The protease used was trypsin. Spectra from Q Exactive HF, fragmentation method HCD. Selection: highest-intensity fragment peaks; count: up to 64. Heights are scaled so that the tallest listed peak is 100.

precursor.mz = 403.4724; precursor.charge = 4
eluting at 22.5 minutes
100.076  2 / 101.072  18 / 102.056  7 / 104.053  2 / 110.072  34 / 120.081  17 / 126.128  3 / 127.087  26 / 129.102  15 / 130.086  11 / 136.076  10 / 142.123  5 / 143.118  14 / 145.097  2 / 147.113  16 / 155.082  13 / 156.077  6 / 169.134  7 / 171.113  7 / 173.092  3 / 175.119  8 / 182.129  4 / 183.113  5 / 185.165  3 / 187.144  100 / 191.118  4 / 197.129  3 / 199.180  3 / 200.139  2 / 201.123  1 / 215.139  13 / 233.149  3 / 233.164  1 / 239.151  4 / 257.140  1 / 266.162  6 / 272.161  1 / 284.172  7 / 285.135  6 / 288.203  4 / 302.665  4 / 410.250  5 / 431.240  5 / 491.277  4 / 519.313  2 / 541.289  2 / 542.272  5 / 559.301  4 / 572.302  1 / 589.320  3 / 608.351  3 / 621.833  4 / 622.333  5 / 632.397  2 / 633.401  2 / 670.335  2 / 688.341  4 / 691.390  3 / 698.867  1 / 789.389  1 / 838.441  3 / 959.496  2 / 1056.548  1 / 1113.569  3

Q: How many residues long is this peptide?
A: It contains 14 residues.

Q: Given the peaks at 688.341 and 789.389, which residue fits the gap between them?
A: The observed gap, 101.048, agrees with the residue mass of threonine (T), 101.048.

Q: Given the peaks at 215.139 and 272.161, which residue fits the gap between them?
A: Peak-to-peak difference 57.022; matches glycine (G), residue mass 57.021.

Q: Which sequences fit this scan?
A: TLGPVRPTTEQFHK
P(correct): 99%

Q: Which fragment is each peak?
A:
101.07	imm. Q
102.06	imm. E
110.07	imm. H
120.08	imm. F
127.09	int GP-CO
129.10	y1-H2O+
130.09	y1-NH3+
143.12	int LG-CO
147.11	y1+
155.08	int GP
171.11	int LG
187.14	a2+
197.13	b2-H2O+
215.14	b2+
257.14	int FH-CO
266.16	y2-H2O+
272.16	b3+
284.17	y2+
285.14	int FH
410.25	int GPVR
431.24	y3+
541.29	y4-H2O+
542.27	y4-NH3+
559.30	y4+
572.30	y9++
621.83	y10++
622.33	y10++ isotope
670.34	y5-H2O+
688.34	y5+
698.87	y12++
789.39	y6+